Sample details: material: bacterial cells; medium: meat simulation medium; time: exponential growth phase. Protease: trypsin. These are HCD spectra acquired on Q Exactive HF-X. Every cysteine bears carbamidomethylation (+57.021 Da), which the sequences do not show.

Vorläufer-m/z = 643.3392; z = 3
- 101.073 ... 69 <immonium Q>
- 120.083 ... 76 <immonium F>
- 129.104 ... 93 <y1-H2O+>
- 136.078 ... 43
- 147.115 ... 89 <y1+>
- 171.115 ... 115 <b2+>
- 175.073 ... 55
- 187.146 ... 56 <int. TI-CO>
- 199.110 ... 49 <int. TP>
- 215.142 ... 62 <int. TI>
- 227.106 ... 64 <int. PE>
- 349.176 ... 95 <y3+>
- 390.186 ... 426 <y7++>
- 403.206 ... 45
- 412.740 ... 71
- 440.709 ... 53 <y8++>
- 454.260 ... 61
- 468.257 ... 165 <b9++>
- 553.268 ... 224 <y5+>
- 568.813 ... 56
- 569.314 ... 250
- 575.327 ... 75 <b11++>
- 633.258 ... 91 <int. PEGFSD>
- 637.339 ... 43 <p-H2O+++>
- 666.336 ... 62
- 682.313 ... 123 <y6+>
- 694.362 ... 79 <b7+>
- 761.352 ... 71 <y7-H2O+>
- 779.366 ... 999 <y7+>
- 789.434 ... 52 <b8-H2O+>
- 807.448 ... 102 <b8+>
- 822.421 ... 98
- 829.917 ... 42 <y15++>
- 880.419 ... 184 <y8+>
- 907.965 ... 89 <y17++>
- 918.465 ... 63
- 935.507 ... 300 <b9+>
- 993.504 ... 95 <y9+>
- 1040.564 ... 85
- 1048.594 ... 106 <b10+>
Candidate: LGVGEHTIQLTPEGFSDK
ID confidence: confident
Modifications: none
Chemical formula: C85H134N22O29
Calculated mass: 1926.9687 Da
Error: +14.0 ppm
Explained intensity: 82%
Bond coverage: 12 of 17
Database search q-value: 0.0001
Organism: Carnobacterium maltaromaticum
Neutral mass: 1926.996 Da